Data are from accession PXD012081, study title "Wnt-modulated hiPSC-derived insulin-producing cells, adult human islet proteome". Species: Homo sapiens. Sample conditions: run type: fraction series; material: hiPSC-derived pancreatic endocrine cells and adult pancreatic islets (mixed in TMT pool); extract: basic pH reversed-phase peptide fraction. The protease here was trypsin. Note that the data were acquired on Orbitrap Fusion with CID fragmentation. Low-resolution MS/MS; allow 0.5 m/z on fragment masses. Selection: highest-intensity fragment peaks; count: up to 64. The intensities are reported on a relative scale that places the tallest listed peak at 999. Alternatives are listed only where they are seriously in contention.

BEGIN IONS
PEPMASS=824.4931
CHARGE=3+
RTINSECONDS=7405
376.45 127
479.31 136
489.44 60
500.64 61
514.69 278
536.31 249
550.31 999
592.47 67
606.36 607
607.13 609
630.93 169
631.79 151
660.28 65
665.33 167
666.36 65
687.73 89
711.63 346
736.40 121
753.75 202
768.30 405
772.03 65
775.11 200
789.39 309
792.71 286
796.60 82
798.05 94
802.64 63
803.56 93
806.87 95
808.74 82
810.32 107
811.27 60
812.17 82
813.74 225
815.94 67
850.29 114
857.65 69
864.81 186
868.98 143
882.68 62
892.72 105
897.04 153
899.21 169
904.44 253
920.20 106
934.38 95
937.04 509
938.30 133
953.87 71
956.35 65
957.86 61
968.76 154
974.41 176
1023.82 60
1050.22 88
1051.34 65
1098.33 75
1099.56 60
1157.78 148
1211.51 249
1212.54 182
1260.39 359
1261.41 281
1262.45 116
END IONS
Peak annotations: [(536.31, "y2"), (665.33, "y3"), (736.40, "y4"), (850.29, "y5"), (937.04, "y6"), (1050.22, "y7"), (1260.39, "y9"), (630.93, "y9++"), (687.73, "y10++"), (956.35, "b4"), (1098.33, "b6"), (550.31, "b6++"), (1211.51, "b7"), (606.36, "b7++"), (711.63, "b9++"), (768.30, "b10++"), (968.76, "b14++"), (920.20, "y6-NH3"), (810.32, "b3-H2O"), (938.30, "b4-H2O"), (666.36, "y3 M+1"), (1051.34, "y7 M+1"), (1212.54, "b7 M+1"), (1261.41, "y9 M+1")]
Peptide candidates:
1. (+229.16)-K(+229.16)LQQAALPLLSNAEC(+57.02)K(+229.16) | very strong, 99%
Modified residues: a TMT 6/10/11-plex tag on the N-terminus, a TMT 6/10/11-plex tag on K1, carbamidomethylation on C15 and a TMT 6/10/11-plex tag on K16; Theoretical neutral mass: 2470.4550 Da; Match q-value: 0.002; Order not fixed by the main ion series: K1-Q4, P8-L9, C15-K16